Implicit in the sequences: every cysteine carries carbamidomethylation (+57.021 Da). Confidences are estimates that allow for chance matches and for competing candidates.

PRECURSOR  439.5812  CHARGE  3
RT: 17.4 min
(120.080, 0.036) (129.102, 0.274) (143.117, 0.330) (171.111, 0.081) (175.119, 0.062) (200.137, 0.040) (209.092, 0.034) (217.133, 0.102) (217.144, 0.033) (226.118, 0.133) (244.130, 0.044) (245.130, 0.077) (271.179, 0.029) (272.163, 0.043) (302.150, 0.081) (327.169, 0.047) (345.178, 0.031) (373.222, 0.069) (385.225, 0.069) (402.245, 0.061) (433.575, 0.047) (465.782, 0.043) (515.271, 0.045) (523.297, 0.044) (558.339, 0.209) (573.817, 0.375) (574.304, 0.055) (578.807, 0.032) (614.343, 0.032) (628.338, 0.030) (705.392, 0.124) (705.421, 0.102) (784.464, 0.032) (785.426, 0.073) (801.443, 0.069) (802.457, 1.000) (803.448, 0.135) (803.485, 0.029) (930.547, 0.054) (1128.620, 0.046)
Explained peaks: 802.457 = y7 | 573.817 = y10 2+ | 143.117 = a2 | 558.339 = y5 | 803.448 = y7 13C | 705.392 = y6 | 217.133 = int(PF-CO) | 171.111 = b2 | 302.150 = int(PFG) | 245.130 = int(PF) | 785.426 = y7-NH3 | 373.222 = int(KPF) | 385.225 = y3-NH3 | 175.119 = y1 | 402.245 = y3 | 930.547 = y8 | 327.169 = int(TDK-H2O) | 433.575 = p-H2O 3+ | 1128.620 = y10-H2O | 515.271 = b5 | 523.297 = y9 2+ | 244.130 = int(DK) | 465.782 = y8 2+ | 272.163 = b3 | 120.080 = imm(F) | 614.343 = y11-H2O 2+ | 345.178 = int(TDK) | 628.338 = int(PFGVNI) | 271.179 = y2-NH3
Sequences that fit:
1. AVTDKPFGVNIR | near certain, 99%
Formula: C59H97N17O17
Calculated monoisotopic mass: 1315.7248 Da
Share of listed intensity explained: 80%
Bond coverage: 8 of 11
Order taken from the database: A1-V2, G8-V9, N10-I11

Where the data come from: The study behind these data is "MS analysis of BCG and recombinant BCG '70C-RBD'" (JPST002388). Sample conditions: organism: Mycobacterium bovis BCG; medium: Sauton medium; extract: SDS-PAGE gel band, in-gel trypsin digest. The proteins underwent trypsin digestion. For these measurements the instrument was TripleTOF 5600.